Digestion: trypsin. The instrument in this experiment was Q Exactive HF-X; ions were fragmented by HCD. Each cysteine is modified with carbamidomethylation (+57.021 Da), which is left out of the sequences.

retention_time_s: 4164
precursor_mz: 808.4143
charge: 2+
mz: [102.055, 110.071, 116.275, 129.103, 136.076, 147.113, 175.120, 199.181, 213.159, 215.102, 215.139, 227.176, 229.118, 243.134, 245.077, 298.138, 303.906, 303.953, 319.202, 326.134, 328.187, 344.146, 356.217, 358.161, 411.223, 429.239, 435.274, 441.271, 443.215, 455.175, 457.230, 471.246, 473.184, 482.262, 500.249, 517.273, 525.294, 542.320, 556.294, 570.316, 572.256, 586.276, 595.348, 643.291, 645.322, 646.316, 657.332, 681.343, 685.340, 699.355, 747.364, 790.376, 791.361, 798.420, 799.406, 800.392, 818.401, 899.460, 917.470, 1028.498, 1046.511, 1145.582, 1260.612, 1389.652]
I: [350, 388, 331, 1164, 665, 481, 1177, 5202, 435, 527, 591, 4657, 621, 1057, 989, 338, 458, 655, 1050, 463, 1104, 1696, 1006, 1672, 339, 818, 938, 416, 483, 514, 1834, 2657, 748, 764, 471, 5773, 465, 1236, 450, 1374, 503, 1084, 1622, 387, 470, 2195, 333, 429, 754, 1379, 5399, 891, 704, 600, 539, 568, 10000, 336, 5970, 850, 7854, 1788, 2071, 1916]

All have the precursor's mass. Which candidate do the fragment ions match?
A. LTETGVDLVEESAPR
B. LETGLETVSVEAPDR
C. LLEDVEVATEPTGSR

LLEDVEVATEPTGSR, candidate C.

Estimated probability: 99%
Ion assignments: {"102.055": "imm(E)", "175.120": "y1", "199.181": "a2", "215.102": "int DV", "215.139": "int LE-CO", "227.176": "b2", "229.118": "int VE", "243.134": "int LE", "245.077": "int ED", "326.134": "int EDV-H2O", "328.187": "int VEV", "344.146": "int EDV", "356.217": "b3", "358.161": "int LED", "443.215": "int DVEV", "457.230": "int LEDV", "471.246": "b4", "500.249": "y5-NH3", "517.273": "y5", "542.320": "a5", "570.316": "b5", "646.316": "y6", "681.343": "b6-H2O", "699.355": "b6", "747.364": "y7", "798.420": "b7", "799.406": "parent-H2O^2", "800.392": "y8-H2O", "818.401": "y8", "899.460": "y9-H2O", "917.470": "y9", "1028.498": "y10-H2O", "1046.511": "y10", "1145.582": "y11", "1260.612": "y12", "1389.652": "y13"}